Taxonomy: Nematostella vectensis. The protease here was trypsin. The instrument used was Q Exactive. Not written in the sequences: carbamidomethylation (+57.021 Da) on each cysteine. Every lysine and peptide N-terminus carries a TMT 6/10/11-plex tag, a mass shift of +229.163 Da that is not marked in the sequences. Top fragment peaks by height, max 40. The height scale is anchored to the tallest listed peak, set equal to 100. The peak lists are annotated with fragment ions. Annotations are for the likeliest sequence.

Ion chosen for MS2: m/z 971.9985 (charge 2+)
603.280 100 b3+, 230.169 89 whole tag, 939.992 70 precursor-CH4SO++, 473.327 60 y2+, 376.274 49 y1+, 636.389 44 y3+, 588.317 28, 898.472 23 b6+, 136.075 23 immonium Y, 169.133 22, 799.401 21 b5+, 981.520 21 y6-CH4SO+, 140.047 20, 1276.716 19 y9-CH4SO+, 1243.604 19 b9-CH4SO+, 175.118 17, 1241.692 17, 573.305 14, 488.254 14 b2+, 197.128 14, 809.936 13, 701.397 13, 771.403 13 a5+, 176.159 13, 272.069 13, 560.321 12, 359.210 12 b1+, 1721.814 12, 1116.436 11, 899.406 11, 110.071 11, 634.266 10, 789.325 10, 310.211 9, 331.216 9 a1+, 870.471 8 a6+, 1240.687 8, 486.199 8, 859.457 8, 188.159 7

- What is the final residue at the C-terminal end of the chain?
  The residue is lysine (K).

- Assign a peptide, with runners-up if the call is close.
  EEDPVVM[Oxidation]FDYPK
Posterior probability: 0.99

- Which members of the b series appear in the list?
  b1, b2, b3, b5 and b6.